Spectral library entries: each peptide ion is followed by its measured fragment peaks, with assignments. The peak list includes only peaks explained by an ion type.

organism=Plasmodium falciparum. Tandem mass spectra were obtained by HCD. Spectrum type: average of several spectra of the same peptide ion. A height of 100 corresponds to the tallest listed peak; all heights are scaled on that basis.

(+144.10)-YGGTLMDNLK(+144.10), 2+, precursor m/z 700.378
136.076 22 Y immonium
145.108 34 cleaved tag
274.187 4 y1-17
280.178 5 a1
291.215 100 y1
308.172 7 b1
404.299 37 y2
422.216 10 b3
495.269 6 a4
501.314 10 y3-17
505.252 27 b4-18
518.342 72 y3
523.264 12 b4
608.353 7 a5
618.337 11 b5-18
633.369 26 y4
636.349 23 b5
691.372 17 parent-18(2+)
764.407 17 y5
767.388 5 b6
877.500 7 y6
882.418 30 b7
1092.584 9 y9
Match confidence: 0.99

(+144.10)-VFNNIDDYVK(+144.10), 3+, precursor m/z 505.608
136.076 56 Y immonium
145.109 16 cleaved tag
201.124 1 internal ID-28
203.067 2 internal DD-28
216.183 7 a1
229.119 3 internal ID
231.062 3 internal DD
235.145 5 internal YV-28
244.179 16 b1
251.104 9 internal DY-28
262.120 1 internal FN
263.140 1 internal YV
274.190 1 y1-17
279.099 3 internal DY
291.216 100 y1
376.164 2 internal FNN
390.286 54 y2
391.249 10 b2
394.126 4 internal DDY
477.297 4 a3
553.350 27 y3
591.341 11 a4
602.309 11 b4-17
619.336 74 b4
650.368 2 y4-18
668.378 17 y4
704.431 1 a5
732.423 4 b5
765.395 5 y5-18
783.405 28 y5
830.422 2 b6-17
847.448 2 b6
945.451 3 b7-17
962.475 9 b7
Match confidence: 0.99

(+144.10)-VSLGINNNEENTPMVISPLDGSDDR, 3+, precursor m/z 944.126
145.109 25 cleaved tag
157.098 10 internal SP-28
158.093 7 y1-17
167.082 6 internal SP-18
175.120 51 y1
181.098 7 internal TP-18
183.114 6 internal SL-18
183.150 16 internal PL-28
185.093 9 internal SP
198.088 9 internal NT-18
199.109 5 internal TP
200.140 14 internal IN-28
201.107 28 internal PM-28
201.123 13 internal SL
211.145 9 internal PL
216.099 32 internal NT
226.083 14 internal NE-18
228.135 15 internal IN
229.102 41 internal PM
240.135 8 internal SLG-18
241.083 8 internal EE-18
244.094 20 internal NE
244.178 11 b1
258.146 6 internal SLG
259.093 7 internal EE
273.120 6 y2-17
290.147 59 y2
298.177 6 internal ISP
326.172 8 internal PLD
328.170 31 internal PMV
331.211 11 b2
342.179 9 internal INN
343.138 8 internal NNN
358.138 5 internal NNE
416.301 11 a3
426.285 6 b3-18
437.700 8 y8(2+)
444.296 22 b3
501.318 66 b4
549.229 100 y5
586.408 11 a5
614.402 42 b5
664.256 25 y6
728.447 28 b6
777.341 9 y7
842.490 16 b7
874.394 54 y8
956.533 11 b8
961.426 67 y9
1074.510 42 y10
1085.577 13 b9
1173.580 13 y11
1214.620 12 b10
1304.625 6 y12
1401.674 27 y13
Match confidence: 0.99

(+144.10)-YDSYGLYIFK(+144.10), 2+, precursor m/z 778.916
136.076 39 Y immonium
143.118 3 internal GL-28
145.108 48 cleaved tag
171.113 3 internal GL
223.108 4 internal SY-28
249.160 6 internal LY-28
251.103 3 internal SY
274.188 2 y1-17
277.155 6 internal LY
280.178 7 a1
291.215 95 y1
308.125 6 internal SYG
308.173 15 b1
334.177 12 internal YGL
421.210 4 internal SYGL
423.154 6 internal DSYG
423.200 37 b2
438.284 100 y2
482.237 9 a3
492.222 17 b3-18
510.232 19 b3
551.369 33 y3
645.301 13 a4
655.285 12 b4-18
673.295 7 b4
712.307 3 b5-18
714.432 24 y4
730.318 41 b5
815.407 10 a6
827.517 5 y5
843.402 25 b6
884.538 15 y6
978.471 4 a7
1006.465 10 b7
1047.601 5 y7
1119.551 3 b8
1134.633 7 y8
1249.661 5 y9
Match confidence: 0.99